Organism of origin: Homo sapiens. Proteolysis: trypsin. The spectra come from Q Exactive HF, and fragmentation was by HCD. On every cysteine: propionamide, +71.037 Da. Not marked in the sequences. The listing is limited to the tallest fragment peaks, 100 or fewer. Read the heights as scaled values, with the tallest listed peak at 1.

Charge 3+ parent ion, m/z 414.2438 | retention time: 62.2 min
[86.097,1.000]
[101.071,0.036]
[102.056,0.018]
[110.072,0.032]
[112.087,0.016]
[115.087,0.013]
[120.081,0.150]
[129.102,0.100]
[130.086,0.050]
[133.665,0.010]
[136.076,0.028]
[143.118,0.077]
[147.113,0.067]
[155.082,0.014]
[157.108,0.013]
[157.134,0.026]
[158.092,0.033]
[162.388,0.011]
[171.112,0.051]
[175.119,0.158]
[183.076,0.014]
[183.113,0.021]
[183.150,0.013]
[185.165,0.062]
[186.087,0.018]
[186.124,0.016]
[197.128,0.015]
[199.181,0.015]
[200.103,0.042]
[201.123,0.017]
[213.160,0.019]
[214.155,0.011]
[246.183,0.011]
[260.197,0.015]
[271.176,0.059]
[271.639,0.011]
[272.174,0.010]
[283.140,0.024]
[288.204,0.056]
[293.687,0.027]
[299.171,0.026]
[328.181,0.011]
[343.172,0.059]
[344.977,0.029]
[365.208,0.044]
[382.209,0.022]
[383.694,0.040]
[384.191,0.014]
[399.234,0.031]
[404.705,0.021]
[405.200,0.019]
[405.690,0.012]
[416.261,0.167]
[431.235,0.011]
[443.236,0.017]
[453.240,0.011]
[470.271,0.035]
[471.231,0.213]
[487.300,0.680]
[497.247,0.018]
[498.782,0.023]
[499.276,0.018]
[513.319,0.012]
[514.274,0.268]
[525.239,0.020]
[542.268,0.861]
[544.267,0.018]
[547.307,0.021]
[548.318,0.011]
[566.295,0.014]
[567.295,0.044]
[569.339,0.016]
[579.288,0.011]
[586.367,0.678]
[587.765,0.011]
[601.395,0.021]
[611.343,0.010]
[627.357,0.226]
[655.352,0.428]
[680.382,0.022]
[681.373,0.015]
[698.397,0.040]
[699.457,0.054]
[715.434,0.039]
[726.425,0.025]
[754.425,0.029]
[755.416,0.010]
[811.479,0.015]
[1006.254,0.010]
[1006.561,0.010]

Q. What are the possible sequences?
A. GIHFSIVSPRK
Conf.: 90%

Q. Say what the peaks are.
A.
147.113 → y1
487.300 → y4
586.367 → y5
293.687 → y5++
699.457 → y6
171.112 → b2
542.268 → b5
271.639 → b5++
655.352 → b6
328.181 → b6++
754.425 → b7
129.102 → y1-H2O
130.086 → y1-NH3
470.271 → y4-NH3
569.339 → y5-NH3
143.118 → a2
514.274 → a5
627.357 → a6
726.425 → a7
183.113 → SI-H2O internal
185.165 → IV-CO internal
201.123 → SI internal
213.160 → IV internal
86.097 → imm L/I
110.072 → imm H
112.087 → imm R-NH3
120.081 → imm F